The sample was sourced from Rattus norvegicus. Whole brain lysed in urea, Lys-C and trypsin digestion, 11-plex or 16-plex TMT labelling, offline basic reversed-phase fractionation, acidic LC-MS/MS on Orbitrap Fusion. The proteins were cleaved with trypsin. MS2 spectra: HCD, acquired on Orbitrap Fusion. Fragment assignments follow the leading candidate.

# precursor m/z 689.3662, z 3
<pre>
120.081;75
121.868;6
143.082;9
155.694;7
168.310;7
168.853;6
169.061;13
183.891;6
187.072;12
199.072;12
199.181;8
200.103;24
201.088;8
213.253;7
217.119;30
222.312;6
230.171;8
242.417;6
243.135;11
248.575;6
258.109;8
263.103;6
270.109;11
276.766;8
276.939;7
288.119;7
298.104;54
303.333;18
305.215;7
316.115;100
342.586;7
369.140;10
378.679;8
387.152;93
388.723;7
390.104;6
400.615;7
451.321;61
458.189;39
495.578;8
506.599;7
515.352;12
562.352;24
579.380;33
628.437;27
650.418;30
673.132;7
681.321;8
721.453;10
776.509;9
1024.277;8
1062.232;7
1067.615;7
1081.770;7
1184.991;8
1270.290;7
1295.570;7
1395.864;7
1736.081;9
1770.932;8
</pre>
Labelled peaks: 451.321: y1, 579.380: y2, 650.418: y3, 721.453: y4, 187.072: b2, 316.115: b3, 387.152: b4, 458.189: b5, 562.352: y2-NH3, 169.061: b2-H2O, 298.104: b3-H2O, 369.140: b4-H2O, 681.321: b7-H2O, 288.119: a3, 143.082: AA internal, 200.103: AQ internal, 201.088: EA internal, 243.135: LE internal, 258.109: AAD internal, 263.103: DF internal, 120.081: imm F, 305.215: intact tag
Best candidate: [Acetyl]-GSEAAQLLEAADFAAQK[TMTpro], probability 0.99
Matched intensity: 65%; Backbone bonds with an ion: 8 of 16; Neutral mass: 2065.077 Da; Residues whose order the peaks leave open: G1-S2, Q6-F13